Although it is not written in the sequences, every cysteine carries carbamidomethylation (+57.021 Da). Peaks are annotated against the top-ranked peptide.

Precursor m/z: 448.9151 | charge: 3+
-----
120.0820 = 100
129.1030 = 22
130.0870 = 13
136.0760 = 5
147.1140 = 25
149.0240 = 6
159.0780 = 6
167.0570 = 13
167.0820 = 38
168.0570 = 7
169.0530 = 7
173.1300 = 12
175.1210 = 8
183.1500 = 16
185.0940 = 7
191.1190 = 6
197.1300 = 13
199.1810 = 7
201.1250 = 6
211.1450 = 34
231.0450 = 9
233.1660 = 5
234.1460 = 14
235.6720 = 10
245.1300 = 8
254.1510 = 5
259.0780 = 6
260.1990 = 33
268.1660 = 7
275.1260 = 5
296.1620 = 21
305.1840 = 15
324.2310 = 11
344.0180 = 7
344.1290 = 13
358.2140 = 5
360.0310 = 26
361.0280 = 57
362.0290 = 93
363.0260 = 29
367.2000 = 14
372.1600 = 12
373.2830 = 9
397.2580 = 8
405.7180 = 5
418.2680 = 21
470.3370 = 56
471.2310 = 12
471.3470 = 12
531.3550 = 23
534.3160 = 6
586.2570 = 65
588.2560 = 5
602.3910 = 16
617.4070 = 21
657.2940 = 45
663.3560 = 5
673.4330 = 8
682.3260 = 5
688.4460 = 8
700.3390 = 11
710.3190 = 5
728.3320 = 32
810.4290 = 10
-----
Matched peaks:
* 147.1140 = y1
* 260.1990 = y2
* 373.2830 = y3
* 470.3370 = y4
* 235.6720 = y4(2+)
* 617.4070 = y5
* 688.4460 = y6
* 259.0780 = b2
* 372.1600 = b3
* 471.2310 = b4
* 586.2570 = b5
* 657.2940 = b6
* 728.3320 = b7
* 129.1030 = y1-H2O
* 130.0870 = y1-NH3
* 710.3190 = b7-H2O
* 700.3390 = a7
* 324.2310 = int(PLL)
* 358.2140 = int(FPL)
* 120.0820 = immonium F
Hits: {"M(+15.99)E(-18.01)LVDAAFPLLK": 0.85, "something else": 0.15}
Calculated monoisotopic mass: 1343.7159 Da; Precursor error: +5.6 ppm; Explained intensity: 44%; Cleavages seen: 10 of 11; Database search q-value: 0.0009

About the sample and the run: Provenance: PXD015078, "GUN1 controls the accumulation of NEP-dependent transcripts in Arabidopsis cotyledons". Derived from Arabidopsis thaliana. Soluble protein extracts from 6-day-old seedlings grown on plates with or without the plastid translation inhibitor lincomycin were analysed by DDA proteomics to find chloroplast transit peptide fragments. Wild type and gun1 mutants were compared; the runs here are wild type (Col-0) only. Sample details: strain: Col-0; genotype: wild type; material: seedlings (cotyledons); treatment: lincomycin; time: 6 days after sowing; extract: soluble protein fraction. Proteolysis: trypsin. The mass spectrometer was Q Exactive.